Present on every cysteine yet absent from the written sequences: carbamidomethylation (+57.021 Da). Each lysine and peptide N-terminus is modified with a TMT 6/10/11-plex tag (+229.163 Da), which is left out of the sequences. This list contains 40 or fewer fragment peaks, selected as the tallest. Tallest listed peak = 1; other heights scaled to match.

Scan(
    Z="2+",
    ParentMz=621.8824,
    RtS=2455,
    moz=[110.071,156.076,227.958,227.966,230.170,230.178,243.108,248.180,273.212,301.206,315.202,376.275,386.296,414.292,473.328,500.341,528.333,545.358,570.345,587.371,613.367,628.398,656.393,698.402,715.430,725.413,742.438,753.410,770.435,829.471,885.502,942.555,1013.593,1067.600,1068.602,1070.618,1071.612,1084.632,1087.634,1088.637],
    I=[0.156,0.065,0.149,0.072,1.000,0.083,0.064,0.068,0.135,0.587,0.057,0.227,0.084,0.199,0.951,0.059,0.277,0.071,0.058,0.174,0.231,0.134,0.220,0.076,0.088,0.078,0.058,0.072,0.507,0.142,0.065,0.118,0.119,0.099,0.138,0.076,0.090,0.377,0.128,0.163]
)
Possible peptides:
#1 ALNQNPK (0.99)
Modifications: only the fixed ones; Formula: C49[13C]8H97N13[15N]2O15; Monoisotopic mass: 1241.7498 Da; Mass error: +0.4 ppm; Backbone bonds with an ion: 6 of 6; Species: Drosophila melanogaster; Residues whose order the peaks leave open: none
Explained peaks: 230.17: whole tag, 243.11: int(NQ), 273.21: a1, 301.21: b1, 376.28: y1, 386.30: a2, 414.29: b2, 473.33: y2, 500.34: a3, 528.33: b3, 570.35: y3-NH3, 587.37: y3, 613.37: precursor-NH3^2, 628.40: a4, 656.39: b4, 698.40: y4-NH3, 715.43: y4, 742.44: a5, 753.41: b5-NH3, 770.44: b5, 829.47: y5, 942.56: y6

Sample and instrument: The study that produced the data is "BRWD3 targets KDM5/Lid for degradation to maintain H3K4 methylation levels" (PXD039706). Biological source: Drosophila melanogaster. Sample details: material: embryos; time: 18-24 h after egg laying; extract: anti-HA immunoprecipitation; mixed conditions: BRWD3-HA IP and Oregon-R control IP, 3 replicates each. Protease used: trypsin. The fragmentation method was HCD, and the measurements were made on Orbitrap Fusion.